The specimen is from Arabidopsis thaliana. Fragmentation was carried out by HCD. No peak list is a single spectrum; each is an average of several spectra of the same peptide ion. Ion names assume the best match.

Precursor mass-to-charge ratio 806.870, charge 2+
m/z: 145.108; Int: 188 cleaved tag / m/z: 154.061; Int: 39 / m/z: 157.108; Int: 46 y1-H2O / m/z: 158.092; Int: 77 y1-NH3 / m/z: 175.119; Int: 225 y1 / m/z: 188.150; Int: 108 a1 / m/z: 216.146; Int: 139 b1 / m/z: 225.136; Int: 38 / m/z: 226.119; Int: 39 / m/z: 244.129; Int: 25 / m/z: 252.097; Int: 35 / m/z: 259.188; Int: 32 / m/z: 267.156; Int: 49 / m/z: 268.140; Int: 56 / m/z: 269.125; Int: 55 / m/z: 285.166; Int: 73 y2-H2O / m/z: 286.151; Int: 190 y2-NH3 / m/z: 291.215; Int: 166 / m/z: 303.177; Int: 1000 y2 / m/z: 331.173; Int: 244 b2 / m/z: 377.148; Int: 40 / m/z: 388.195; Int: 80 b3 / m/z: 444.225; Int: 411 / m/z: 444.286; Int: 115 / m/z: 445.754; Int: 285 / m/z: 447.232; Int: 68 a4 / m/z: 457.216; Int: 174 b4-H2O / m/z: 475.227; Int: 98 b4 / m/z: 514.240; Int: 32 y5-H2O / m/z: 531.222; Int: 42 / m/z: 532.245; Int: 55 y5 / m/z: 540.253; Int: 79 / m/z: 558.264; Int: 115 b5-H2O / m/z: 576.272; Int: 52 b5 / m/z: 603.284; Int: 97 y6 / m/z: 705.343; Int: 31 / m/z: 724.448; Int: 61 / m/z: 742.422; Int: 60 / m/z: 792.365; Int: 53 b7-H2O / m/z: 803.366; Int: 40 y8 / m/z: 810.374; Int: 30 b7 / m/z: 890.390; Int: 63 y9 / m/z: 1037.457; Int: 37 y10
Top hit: [+144.1021]-ADGSTFSAEAGGDQR (99%)
Modifications: an iTRAQ 4-plex tag on the N-terminus; Matched intensity: 66%; Backbone bonds with an ion: 11 of 14; Source protein: Peptidyl-prolyl cis-trans isomerase CYP37, chloroplastic (CYP37, P82869); Location: 274-288; Species: Arabidopsis thaliana